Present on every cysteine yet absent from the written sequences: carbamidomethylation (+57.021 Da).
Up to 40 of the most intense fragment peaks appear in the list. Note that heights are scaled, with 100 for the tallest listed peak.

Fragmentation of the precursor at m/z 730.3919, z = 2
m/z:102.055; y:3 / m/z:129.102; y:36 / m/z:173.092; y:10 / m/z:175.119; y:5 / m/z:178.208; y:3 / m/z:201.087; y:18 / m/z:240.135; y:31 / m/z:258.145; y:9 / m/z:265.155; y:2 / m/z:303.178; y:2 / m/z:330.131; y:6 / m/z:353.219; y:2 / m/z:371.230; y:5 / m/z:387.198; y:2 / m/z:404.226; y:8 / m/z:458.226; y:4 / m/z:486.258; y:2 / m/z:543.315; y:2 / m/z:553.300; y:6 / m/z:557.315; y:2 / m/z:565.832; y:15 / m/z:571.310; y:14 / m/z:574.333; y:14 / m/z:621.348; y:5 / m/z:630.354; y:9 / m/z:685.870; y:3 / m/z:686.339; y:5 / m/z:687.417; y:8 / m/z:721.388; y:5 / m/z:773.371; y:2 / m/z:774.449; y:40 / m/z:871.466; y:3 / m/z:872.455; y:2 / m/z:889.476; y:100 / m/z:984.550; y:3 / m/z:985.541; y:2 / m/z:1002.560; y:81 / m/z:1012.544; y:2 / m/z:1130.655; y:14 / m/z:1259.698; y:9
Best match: unknown

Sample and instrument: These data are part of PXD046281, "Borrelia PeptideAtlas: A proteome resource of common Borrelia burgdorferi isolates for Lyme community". This sample is of Borreliella burgdorferi origin. Sample details: run type: fraction series; strain: B31-5A4; extract: total proteome, high pH reversed-phase fractionation; fraction: fraction 8.